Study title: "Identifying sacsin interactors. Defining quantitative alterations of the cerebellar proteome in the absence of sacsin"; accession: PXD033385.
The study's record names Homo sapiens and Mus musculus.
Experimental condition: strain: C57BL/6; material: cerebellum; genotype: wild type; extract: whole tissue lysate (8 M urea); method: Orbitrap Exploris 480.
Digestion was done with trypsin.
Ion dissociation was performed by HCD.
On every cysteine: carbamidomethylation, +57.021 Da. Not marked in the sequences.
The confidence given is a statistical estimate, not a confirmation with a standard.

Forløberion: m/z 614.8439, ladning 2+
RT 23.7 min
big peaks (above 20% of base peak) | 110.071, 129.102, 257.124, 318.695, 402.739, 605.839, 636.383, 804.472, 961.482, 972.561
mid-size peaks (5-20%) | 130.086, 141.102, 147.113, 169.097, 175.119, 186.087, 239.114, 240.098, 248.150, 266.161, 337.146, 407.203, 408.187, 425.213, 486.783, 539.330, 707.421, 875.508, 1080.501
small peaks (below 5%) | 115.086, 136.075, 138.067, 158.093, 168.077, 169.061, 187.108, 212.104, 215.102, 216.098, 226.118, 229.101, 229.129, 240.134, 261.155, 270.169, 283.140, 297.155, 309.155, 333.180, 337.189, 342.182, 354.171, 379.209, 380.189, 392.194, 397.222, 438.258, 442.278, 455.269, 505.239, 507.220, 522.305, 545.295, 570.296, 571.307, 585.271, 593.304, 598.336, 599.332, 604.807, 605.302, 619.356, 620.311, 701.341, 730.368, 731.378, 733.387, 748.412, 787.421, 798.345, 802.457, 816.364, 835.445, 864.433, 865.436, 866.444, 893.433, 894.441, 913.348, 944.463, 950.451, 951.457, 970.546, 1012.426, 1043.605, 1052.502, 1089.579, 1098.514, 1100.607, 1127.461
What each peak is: 175.119 is y(1) +R | 442.278 is y(4) +PAV | 539.330 is y(5) +P | 636.383 is y(6) +P | 318.695 is y(6)(2+) | 707.421 is y(7) +A | 804.472 is y(8) +P | 402.739 is y(8)(2+) | 875.508 is y(9) +A | 438.258 is y(9)(2+) | 972.561 is y(10) +P | 486.783 is y(10)(2+) | 1043.605 is y(11) +A | 522.305 is y(11)(2+) | 186.087 is b(2) +QG | 257.124 is b(3) +A | 425.213 is b(5) +PA | 593.304 is b(7) +PA | 619.356 is y(6)-NH3 | 168.077 is b(2)-H2O | 169.061 is b(2)-NH3 | 239.114 is b(3)-H2O | 240.098 is b(3)-NH3 | 407.203 is b(5)-H2O | 408.187 is b(5)-NH3 | 505.239 is b(6)-NH3 | 866.444 is b(10)-H2O | 158.093 is a(2) | 229.129 is a(3) | 397.222 is a(5) | 605.839 is p-H2O(2+) | 141.102 is AP-CO internal | 169.097 is AP internal | 226.118 is GAP internal | 240.134 is APA internal | 297.155 is GAPA internal | 337.189 is APAP internal
Top candidate: QGAPAPAPPPAVR (confidence 99%)
From protein: G protein-regulated inducer of neurite outgrowth 1 (Gprin1, Q3UNH4)
Protein positions: 874-886
Organism: Mus musculus
Neutral mass: 1227.673 Da
Stretches of unproven order: Q1-G2, P10-V12